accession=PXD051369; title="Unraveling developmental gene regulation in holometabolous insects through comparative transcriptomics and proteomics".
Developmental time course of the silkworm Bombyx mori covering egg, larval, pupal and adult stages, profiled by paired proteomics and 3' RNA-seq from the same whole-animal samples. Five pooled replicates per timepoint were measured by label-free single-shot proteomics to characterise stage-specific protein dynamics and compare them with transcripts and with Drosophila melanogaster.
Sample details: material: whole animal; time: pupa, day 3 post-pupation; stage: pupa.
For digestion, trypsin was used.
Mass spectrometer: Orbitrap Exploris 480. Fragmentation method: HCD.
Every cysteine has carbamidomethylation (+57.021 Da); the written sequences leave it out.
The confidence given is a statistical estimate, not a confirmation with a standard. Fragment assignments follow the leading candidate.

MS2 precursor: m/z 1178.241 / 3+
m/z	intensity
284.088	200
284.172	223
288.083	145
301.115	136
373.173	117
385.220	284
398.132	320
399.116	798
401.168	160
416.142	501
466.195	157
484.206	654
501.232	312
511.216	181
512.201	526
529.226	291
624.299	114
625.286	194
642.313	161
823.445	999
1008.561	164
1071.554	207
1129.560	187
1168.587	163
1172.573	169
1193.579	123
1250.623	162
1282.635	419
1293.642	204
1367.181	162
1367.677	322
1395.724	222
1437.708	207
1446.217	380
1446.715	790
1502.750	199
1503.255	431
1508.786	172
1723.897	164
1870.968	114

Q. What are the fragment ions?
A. 284.09 b3-NH3, 284.17 y2, 288.08 int. GDD, 301.12 b3, 385.22 y3, 398.13 b4-H2O, 399.12 b4-NH3, 401.17 int. GDDI, 416.14 b4, 501.23 a5, 511.22 b5-H2O, 512.20 b5-NH3, 529.23 b5, 624.30 b6-H2O, 625.29 b6-NH3, 642.31 b6, 823.45 y8, 1008.56 y10, 1071.55 y20++, 1129.56 b11-H2O, 1168.59 y11, 1172.57 prec-NH3+++, 1193.58 y22++, 1282.64 y12, 1293.64 y24++, 1367.18 y25++, 1367.68 y25++ M+1, 1395.72 y13, 1437.71 y27-NH3++, 1446.22 y27++, 1446.72 y27++ M+1, 1502.75 y28++, 1503.26 y28++ M+1, 1723.90 y16, 1870.97 y17

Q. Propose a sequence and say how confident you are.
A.
* QGDDILGTFSLEDGDVFSQLINCGKPGNAVTHK, 0.99

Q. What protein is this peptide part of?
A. Putative defense protein (Q008X1), residues 88 to 120.